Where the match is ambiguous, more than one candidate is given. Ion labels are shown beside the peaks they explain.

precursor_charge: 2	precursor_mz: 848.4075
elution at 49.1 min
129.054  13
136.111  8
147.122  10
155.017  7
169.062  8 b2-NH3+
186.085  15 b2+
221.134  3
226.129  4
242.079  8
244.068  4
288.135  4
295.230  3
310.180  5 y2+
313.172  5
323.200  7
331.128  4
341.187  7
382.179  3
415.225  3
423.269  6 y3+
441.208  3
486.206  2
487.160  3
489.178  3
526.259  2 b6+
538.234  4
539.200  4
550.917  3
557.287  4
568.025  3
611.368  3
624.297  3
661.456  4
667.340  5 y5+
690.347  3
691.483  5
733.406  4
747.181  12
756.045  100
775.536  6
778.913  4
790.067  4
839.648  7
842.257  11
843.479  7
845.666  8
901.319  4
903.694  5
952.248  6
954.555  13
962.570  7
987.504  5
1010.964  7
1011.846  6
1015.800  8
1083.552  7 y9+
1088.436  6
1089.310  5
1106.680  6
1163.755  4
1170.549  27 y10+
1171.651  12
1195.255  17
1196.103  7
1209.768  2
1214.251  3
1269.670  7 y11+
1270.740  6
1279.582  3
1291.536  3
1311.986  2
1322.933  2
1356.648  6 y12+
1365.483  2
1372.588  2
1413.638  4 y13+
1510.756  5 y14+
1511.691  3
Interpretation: GQPGSVSESSIEDLYK
How sure: high, 99%
Modified residues: none; Mass error: +0.3 ppm; Matched intensity: 18%; Cleavages seen: 9 of 15; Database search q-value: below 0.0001; Observed mass: 1694.800 Da

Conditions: Sample origin: Mus musculus. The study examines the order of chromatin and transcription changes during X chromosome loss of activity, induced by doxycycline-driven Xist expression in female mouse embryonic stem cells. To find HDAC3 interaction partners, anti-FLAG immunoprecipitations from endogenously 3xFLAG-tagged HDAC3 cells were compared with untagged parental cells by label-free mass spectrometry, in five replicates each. Conditions of this sample: strain: TX1072 female embryonic stem cell line or derived clone; material: embryonic stem cell nuclear extract; extract: anti-FLAG immunoprecipitation, on-bead digest. Peptides were generated by digestion with trypsin. The spectra come from Orbitrap Fusion, and fragmentation was by HCD.